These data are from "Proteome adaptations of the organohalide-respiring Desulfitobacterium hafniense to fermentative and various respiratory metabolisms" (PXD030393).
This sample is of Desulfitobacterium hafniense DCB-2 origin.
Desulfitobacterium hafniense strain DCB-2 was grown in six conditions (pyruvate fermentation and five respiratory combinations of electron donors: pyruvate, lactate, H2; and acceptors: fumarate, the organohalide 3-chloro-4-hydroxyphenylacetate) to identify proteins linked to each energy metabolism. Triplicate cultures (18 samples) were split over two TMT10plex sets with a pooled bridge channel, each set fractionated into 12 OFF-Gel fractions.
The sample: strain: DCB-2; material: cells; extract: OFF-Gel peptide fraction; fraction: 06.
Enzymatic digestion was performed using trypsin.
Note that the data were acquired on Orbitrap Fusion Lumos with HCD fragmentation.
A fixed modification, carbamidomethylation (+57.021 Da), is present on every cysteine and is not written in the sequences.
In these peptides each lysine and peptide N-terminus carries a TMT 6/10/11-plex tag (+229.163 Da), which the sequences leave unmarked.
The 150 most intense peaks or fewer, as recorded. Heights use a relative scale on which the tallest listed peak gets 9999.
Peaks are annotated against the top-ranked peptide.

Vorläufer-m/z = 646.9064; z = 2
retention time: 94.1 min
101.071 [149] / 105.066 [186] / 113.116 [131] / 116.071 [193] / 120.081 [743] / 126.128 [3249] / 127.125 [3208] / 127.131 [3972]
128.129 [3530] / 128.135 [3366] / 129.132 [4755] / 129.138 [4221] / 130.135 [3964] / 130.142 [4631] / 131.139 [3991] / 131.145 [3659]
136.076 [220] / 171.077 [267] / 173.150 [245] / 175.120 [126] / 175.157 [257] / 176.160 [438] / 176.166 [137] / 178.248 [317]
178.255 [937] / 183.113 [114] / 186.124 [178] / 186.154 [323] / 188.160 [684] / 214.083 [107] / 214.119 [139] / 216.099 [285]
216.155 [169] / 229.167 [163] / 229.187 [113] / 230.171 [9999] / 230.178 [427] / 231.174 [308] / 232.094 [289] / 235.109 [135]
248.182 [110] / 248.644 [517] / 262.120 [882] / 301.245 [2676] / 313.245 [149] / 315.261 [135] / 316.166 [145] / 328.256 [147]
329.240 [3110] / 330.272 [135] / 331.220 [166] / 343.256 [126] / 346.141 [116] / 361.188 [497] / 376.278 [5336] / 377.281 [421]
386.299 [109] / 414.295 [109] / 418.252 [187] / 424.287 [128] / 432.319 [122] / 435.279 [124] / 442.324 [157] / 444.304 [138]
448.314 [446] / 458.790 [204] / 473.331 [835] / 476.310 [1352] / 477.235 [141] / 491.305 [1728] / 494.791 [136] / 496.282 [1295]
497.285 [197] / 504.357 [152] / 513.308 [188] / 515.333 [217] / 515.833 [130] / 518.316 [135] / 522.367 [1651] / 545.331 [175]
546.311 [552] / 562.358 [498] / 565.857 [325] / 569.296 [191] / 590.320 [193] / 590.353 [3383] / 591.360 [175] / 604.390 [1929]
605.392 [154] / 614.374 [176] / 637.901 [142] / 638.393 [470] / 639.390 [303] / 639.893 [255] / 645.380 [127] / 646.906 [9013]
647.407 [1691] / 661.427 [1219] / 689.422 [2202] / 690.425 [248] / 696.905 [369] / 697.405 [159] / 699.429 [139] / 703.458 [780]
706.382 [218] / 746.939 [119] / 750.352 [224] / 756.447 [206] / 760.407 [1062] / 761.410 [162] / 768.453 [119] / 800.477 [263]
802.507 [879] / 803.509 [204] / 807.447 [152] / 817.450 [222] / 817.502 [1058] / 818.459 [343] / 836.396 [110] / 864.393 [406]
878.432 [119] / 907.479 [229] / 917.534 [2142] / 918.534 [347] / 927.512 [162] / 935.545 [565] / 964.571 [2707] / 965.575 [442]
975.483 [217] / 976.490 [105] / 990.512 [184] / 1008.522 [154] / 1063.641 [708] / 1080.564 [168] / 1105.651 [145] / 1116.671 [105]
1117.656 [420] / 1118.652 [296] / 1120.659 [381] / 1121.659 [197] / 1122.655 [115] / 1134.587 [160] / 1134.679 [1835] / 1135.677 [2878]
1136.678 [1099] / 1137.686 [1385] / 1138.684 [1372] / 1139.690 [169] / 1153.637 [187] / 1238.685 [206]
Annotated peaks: 120.08: Imm-F, 126.13: tag reporter, 127.13: tag reporter, 127.13: tag reporter, 128.13: tag reporter, 128.14: tag reporter, 129.13: tag reporter, 129.14: tag reporter, 130.14: tag reporter, 130.14: tag reporter, 131.14: tag reporter, 131.15: tag reporter, 186.12: int(NV-CO), 214.12: int(NV), 230.17: cleaved tag, 231.17: cleaved tag isotope, 262.12: int(FN), 301.25: a1, 329.24: b1, 361.19: int(FNV), 376.28: y1, 377.28: y1 isotope, 448.31: a2, 476.31: b2, 491.31: y2, 562.36: a3, 590.35: b3, 591.36: b3 isotope, 604.39: y3, 605.39: y3 isotope, 637.90: precursor-H2O++, 638.39: precursor-NH3++, 646.91: precursor++, 647.41: precursor++ isotope, 661.43: a4, 689.42: b4, 690.43: b4 isotope, 703.46: y4, 800.48: y5-NH3, 802.51: b5, 803.51: b5 isotope, 817.50: y5, 917.53: b6, 918.53: b6 isotope, 964.57: y6, 965.58: y6 isotope
Candidates, best first:
#1 VFNVIDK	99%
Modifications: only the fixed ones | Theoretical neutral mass: 1291.7906 Da | Intensity explained: 74% | Source protein: Putative GTP-binding protein (Dhaf_4738, B8FYY1) | Position in protein: 371-377 | Taxon: Desulfitobacterium hafniense | Measured neutral mass: 1291.798 Da | Residues the ladder does not order: none